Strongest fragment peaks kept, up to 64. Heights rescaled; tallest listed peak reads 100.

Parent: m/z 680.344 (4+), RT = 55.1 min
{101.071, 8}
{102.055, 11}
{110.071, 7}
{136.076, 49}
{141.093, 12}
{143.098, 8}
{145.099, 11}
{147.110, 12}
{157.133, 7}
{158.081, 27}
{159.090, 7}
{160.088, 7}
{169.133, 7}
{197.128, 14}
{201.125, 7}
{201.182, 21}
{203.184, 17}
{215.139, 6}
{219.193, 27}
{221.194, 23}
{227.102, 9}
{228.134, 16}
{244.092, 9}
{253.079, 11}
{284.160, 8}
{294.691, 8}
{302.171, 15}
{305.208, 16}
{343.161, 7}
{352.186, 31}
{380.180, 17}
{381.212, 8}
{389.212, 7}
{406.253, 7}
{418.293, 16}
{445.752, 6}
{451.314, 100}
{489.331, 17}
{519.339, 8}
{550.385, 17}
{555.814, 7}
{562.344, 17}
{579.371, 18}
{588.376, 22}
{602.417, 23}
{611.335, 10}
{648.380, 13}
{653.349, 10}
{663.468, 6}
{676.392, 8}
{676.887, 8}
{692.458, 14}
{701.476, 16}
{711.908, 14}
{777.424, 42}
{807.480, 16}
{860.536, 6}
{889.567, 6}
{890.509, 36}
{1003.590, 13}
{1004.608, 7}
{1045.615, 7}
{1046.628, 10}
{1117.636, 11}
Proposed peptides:
  TGDDETSLSNYLALQDFFLHK(itraq8) (moderate, 80%)
Precursor neutral mass: 2717.347 Da
Matched peaks:
  101.07 Imm-Q
  102.06 Imm-E
  110.07 Imm-H
  136.08 Imm-Y
  284.16 internal-TSL-H2O
  294.69 y2++
  302.17 internal-TSL
  451.31 y1
  555.81 y6++
  588.38 y2
  611.34 y7-NH3++
  676.39 y8++
  711.91 y9++
  777.42 y17+++

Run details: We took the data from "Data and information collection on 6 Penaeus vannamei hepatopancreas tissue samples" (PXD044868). Sample: Penaeus vannamei. Digested with trypsin. The mass spectrometer used for acquisition was Q Exactive HF.